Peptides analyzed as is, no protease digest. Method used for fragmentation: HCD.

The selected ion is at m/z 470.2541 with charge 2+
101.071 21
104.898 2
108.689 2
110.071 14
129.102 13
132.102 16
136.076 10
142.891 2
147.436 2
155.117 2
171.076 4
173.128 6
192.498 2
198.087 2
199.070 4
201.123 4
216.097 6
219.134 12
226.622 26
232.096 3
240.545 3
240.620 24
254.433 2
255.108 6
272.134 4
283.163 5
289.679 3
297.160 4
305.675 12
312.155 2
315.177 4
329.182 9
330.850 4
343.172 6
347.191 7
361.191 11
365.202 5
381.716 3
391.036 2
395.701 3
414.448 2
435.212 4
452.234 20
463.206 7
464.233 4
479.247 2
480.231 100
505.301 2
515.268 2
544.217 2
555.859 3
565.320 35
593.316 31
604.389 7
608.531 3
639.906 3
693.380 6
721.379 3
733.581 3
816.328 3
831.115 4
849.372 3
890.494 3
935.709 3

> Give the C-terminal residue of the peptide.
L/I (leucine or isoleucine).

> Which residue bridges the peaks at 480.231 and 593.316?
The gap is 113.085, which matches leucine or isoleucine (L/I), residue mass 113.084.

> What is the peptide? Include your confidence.
DRAHIQSL, almost certain, 99%

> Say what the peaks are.
101.07 Q immonium | 110.07 H immonium | 132.10 y1 | 198.09 int QS-18 | 201.12 y2-18 | 216.10 int QS | 219.13 y2 | 240.62 b4^2 | 255.11 b2-17 | 272.13 b2 | 297.16 b5^2 | 315.18 a3 | 329.18 y3-18 | 343.17 b3 | 347.19 y3 | 361.19 b6^2 | 365.20 int RAH | 395.70 b7-18^2 | 452.23 a4 | 463.21 b4-17 | 480.23 b4 | 565.32 a5 | 593.32 b5 | 693.38 a6 | 721.38 b6

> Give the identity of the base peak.
m/z 480.231 corresponds to b4, i.e. the first 4 residues (DRAH), charge 1+.

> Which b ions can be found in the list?
b2, b3, b4, b5 and b6.